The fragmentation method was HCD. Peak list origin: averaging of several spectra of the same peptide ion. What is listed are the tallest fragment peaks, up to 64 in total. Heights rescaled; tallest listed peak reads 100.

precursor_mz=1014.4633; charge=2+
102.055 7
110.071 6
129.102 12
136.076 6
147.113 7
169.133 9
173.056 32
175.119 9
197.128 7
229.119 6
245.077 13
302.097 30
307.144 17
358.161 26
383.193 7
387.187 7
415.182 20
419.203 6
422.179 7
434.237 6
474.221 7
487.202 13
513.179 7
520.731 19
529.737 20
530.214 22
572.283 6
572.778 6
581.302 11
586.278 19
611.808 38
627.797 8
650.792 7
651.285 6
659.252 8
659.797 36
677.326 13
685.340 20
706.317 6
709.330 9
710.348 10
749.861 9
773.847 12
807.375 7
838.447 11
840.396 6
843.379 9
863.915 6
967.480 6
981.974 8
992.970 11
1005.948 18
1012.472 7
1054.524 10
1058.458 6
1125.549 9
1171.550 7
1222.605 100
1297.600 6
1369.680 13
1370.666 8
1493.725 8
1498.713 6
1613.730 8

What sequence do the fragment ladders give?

The neutral mass of the precursor (m/z 1014.4633, 2+) is 2026.912 Da.

y ions: C-terminus first, starting mass water plus a proton (19.018):
y1 175.119: +156.101 = R
y(n) 434.237: +259.118 = a gap that may be C + R, or K + M, or M + Q (this step gives no order)
y(n) 581.302: +147.065 = F
y(n) 710.348: +129.046 = E
y(n) 838.447: +128.099 = K
y(n) 967.480: +129.033 = E
y(n) 1054.524: +87.044 = S
y(n) 1125.549: +71.025 = A
y(n) 1222.605: +97.056 = P
y(n) 1369.680: +147.075 = F
y(n) 1498.713: +129.033 = E
y(n) 1613.730: +115.017 = D
From: last y ion; to: whole peptide (MH+); difference: 414.19 = an unassigned stretch

b series, N-terminal end first, starting from the mass of a proton (1.007):
b(n) 173.056: +172.049 = a gap that may be D + G (this step gives no order)
b(n) 302.097: +129.041 = E
b(n) 415.182: +113.085 = L/I
b(n) 530.214: +115.032 = D
b(n) 659.252: +129.038 = E

From these steps alone: {172.049}ELDEFPASEKEF{259.118}R. L is written for L/I.

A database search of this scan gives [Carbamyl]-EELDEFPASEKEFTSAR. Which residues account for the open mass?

[Carbamyl]-E weighs 172.048, for the gap of 172.049.
TSA weighs 259.117, for the gap of 259.118.
Total: 2026.912 Da calculated, 2026.912 Da from the precursor.

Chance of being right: 0.99
Ion assignments: y1+ 175.119, y4+ 434.237, y5+ 581.302, y6+ 710.348, y7+ 838.447, y8+ 967.480, y9+ 1054.524, y10+ 1125.549, y11+ 1222.605, y11++ 611.808, y12+ 1369.680, y12++ 685.340, y13+ 1498.713, y13++ 749.861, y14+ 1613.730, y14++ 807.375, y15++ 863.915, b1+ 173.056, b2+ 302.097, b3+ 415.182, b4+ 530.214, b5+ 659.252, b11++ 659.797, b11-H2O++ 650.792, b11-NH3++ 651.285, a3+ 387.187, p-NH3++ 1005.948, internal-LD 229.119, internal-DE 245.077, internal-ELD 358.161, internal-SEKE 474.221, internal-ELDE 487.202, imm(E) 102.055, y12+ isotope 1370.666